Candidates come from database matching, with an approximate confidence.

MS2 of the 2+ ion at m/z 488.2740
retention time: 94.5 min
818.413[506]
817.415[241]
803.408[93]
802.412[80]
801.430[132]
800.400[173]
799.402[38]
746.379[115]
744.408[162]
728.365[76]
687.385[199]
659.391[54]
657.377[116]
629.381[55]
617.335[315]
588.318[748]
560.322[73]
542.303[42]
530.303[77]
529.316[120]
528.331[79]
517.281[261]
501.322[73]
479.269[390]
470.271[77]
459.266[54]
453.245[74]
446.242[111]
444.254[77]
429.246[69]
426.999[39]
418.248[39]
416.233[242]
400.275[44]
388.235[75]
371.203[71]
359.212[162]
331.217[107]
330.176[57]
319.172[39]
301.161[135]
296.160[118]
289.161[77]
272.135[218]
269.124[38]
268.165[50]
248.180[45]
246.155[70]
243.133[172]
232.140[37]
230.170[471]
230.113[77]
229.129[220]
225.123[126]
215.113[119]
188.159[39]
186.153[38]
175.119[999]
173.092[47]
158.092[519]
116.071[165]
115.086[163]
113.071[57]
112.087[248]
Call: (+229.16)-ESAAVGGR
P(correct): 99%
Competing matches: -
Theoretical neutral mass: 974.5348 Da; Matched intensity: 58%; Cleavages seen: 7 of 7; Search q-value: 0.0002; From protein: Variable flagella 3 (VFL3, Q68UI8); Position in protein: 379-386; Measured neutral mass: 974.533 Da; Residues the ladder does not order: none
Matched peaks:
- y1, 175.119
- y2, 232.140
- y3, 289.161
- y5, 459.266
- y6, 530.303
- y7, 617.335
- b1, 359.212
- b2, 446.242
- b3, 517.281
- b4, 588.318
- b5, 687.385
- b6, 744.408
- b7, 801.430
- y1-17, 158.092
- y2-17, 215.113
- y3-17, 272.135
- y4-17, 371.203
- a1, 331.217
- a2, 418.248
- a4, 560.322
- a5, 659.391
- prec-18^2, 479.269
- SAA internal, 230.113
- imm(R-17), 112.087
- cleaved tag, 230.170

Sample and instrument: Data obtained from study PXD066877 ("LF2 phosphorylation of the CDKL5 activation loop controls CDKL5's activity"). Origin (species): Chlamydomonas reinhardtii. The sample: method: TMT 6-plex, Q Exactive Plus. Peptides were generated by digestion with trypsin. Fragmentation: HCD.